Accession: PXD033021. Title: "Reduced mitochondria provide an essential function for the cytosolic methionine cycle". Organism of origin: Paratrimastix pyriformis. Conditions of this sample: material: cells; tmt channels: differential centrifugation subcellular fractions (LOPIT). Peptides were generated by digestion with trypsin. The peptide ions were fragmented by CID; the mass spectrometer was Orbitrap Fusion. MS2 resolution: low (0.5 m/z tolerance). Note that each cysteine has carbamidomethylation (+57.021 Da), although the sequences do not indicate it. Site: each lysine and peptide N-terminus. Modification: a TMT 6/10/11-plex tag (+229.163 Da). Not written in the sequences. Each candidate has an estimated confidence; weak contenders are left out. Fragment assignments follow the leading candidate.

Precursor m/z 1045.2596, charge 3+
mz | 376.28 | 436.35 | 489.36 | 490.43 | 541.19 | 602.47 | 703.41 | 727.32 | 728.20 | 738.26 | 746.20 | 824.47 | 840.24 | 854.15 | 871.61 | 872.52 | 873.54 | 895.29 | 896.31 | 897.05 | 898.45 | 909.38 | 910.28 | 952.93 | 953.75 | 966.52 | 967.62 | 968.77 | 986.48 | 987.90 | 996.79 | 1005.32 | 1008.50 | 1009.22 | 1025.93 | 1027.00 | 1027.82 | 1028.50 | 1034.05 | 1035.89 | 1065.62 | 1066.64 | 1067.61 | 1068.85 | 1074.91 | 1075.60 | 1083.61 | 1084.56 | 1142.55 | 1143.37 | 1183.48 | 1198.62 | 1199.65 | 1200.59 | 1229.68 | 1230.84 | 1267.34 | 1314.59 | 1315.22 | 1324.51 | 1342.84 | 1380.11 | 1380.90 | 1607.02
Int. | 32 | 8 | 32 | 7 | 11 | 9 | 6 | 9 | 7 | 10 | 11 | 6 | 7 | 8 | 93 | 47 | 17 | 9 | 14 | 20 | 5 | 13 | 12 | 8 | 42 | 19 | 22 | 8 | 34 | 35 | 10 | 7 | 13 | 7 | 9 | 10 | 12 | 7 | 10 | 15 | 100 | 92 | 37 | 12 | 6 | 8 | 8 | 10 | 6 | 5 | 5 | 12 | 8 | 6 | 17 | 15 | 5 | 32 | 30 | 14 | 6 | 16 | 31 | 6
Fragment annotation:
376.28 y1
489.36 y2
602.47 y3
703.41 y4
871.61 y6
436.35 y6++
1142.55 y9
1229.68 y10
1342.84 y11
1084.56 y18++
1198.62 y20++
966.52 b6
1065.62 b7
896.31 b13++
952.93 b14++
996.79 b15++
1380.11 b23++
1075.60 y18-H2O++
986.48 y16++ or y7
490.43 y2 13C
872.52 y6 13C
1143.37 y9 13C
1230.84 y10 13C
First choice: VVYFEVVPQSIDWLSVGDPATIIK (prob. 0.99)
Calculated mass: 3132.7517 Da | Share of listed intensity explained: 45% | Measured neutral mass: 3132.757 Da